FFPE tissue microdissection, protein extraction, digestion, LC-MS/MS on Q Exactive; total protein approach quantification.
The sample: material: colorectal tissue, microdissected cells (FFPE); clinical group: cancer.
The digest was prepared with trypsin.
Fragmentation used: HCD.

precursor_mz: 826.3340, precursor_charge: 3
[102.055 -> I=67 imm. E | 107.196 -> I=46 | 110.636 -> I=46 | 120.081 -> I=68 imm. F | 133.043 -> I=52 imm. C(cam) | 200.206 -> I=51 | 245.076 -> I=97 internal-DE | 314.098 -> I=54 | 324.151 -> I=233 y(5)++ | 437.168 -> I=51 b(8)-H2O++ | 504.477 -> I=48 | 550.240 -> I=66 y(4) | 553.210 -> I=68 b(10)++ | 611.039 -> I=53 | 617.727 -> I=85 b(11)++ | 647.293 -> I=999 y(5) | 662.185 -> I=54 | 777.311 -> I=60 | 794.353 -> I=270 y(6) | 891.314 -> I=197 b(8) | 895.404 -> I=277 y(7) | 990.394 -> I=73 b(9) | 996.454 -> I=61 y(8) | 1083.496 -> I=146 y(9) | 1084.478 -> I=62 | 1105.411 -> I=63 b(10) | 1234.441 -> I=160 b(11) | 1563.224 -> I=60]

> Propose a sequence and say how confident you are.
DDGRTC(+57.02)ADVDEC(+57.02)STTFPC(+57.02)SQR - 99%

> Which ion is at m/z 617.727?
mz=617.727; ion=b(11)++; description=the first 11 residues (DDGRTCADVDE), charge 2+

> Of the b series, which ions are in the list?
b8, b9, b10 and b11.

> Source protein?
Prolow-density lipoprotein receptor-related protein 1 (LRP1, Q07954), residues 2975 to 2995.

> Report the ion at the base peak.
The annotation at m/z 647.293 is y(5), which stands for the last 5 residues (PCSQR), charge 1+.